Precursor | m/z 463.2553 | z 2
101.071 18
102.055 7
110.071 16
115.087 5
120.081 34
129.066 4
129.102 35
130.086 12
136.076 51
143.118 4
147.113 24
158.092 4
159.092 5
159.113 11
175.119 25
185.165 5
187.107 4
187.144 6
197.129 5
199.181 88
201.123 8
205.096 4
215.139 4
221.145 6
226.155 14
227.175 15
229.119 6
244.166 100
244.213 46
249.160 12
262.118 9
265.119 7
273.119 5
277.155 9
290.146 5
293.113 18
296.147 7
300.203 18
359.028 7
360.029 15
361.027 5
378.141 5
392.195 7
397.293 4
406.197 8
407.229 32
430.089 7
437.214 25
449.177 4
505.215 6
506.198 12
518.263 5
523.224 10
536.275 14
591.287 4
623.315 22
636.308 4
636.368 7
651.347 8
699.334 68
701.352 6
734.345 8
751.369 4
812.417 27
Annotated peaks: 244.166 [y2]; 199.181 [a2]; 699.334 [y5]; 136.076 [imm(Y)]; 129.102 [y1-H2O]; 407.229 [y3]; 812.417 [y6]; 147.113 [y1]; 293.113 [internal-YE]; 227.175 [b2]; 536.275 [y4]; 226.155 [y2-H2O]; 130.086 [y1-NH3]; 249.160 [internal-LY-CO]; 277.155 [internal-LY]; 406.197 [internal-LYE]; 102.055 [imm(E)]; 265.119 [internal-YE-CO]; 518.263 [y4-H2O]
Matches:
1) LLYEYPK (firm)
PTMs: none
Formula: C46H68N8O12
Calculated mass: 924.4957 Da
Explained intensity: 56%
Bonds covered: 6 of 6
Protein match: Sedlin, putative (EHI_122820, C4M5M8)
Order not fixed by the main ion series: none

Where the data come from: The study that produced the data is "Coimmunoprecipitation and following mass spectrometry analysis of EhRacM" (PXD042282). This one is from Entamoeba histolytica HM-1:IMSS. Digestion: trypsin. Measurements were performed with Orbitrap Fusion Lumos as the instrument.